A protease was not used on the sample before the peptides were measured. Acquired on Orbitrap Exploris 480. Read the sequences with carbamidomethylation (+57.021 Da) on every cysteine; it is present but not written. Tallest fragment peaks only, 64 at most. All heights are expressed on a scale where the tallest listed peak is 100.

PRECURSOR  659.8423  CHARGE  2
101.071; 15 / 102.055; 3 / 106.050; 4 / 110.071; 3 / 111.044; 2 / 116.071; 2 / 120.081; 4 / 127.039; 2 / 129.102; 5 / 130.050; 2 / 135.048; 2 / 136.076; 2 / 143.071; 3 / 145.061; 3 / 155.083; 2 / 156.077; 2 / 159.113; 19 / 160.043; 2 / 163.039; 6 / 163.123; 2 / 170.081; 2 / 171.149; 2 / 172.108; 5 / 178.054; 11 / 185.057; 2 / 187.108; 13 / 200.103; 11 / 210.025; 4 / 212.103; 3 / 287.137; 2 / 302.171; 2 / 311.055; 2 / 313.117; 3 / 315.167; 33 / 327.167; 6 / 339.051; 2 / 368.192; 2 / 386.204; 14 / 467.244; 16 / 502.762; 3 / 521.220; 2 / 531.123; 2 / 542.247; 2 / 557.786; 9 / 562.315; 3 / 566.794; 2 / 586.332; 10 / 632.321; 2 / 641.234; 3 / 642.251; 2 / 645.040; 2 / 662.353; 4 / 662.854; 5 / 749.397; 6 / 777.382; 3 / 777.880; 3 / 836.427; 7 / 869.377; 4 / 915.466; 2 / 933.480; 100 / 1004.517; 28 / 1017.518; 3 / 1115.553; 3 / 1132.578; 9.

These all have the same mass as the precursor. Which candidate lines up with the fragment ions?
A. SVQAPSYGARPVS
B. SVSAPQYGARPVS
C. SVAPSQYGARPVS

Answer: A, SVQAPSYGARPVS.

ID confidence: very high
Peaks accounted for:
101.071: imm(Q)
106.050: y1
136.076: imm(Y)
159.113: a2
172.108: internal QA-CO
187.108: b2
200.103: internal QA
302.171: y3
315.167: b3
368.192: b4-H2O
386.204: b4
467.244: y9^2
502.762: y10^2
557.786: b11^2
566.794: y11^2
586.332: y6
749.397: y7
836.427: y8
915.466: y9-H2O
933.480: y9
1004.517: y10
1017.518: b10
1115.553: y11-NH3
1132.578: y11